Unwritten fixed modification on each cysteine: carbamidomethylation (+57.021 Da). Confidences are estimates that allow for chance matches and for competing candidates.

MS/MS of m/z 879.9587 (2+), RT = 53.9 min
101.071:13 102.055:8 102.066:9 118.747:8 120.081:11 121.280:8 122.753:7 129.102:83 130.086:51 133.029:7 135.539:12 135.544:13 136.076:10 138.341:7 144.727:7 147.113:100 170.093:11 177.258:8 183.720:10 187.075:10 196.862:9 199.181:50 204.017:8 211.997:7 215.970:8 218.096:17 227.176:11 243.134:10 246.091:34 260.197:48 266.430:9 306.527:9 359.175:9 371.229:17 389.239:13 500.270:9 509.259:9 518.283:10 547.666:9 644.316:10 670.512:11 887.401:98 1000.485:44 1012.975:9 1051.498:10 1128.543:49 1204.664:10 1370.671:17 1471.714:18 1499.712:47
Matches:
#1 NMIREQDLQLEELK (very high, 99%)
Modifications: none | Chemical formula: C74H127N21O26S | Theoretical neutral mass: 1757.8982 Da | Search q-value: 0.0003 | From protein: General vesicular transport factor p115 (Uso1, Q9Z1Z0) | Neutral mass: 1757.903 Da | Order taken from the database: N1-M2, R4-E5, Q6-D7
Peak annotations: y1 = 147.11, b7 = 887.40, y1-H2O = 129.10, y1-NH3 = 130.09, b9 = 1128.54, y2 = 260.20, b12 = 1499.71, b8 = 1000.49, b2 = 246.09, a12 = 1471.71, a2 = 218.10, b11 = 1370.67, y3-H2O = 371.23, immonium Q = 101.07, y3 = 389.24, b5 = 644.32, internal LE = 243.13, y4 = 518.28, b3 = 359.18, y4-H2O = 500.27, immonium E = 102.06

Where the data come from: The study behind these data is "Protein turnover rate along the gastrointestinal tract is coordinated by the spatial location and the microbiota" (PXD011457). Origin (species): Mus musculus. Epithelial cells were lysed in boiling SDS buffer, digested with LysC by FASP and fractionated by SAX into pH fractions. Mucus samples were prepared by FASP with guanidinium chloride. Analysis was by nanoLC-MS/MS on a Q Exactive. The sample: fraction: SAX fraction pH 3. Frag. method: HCD.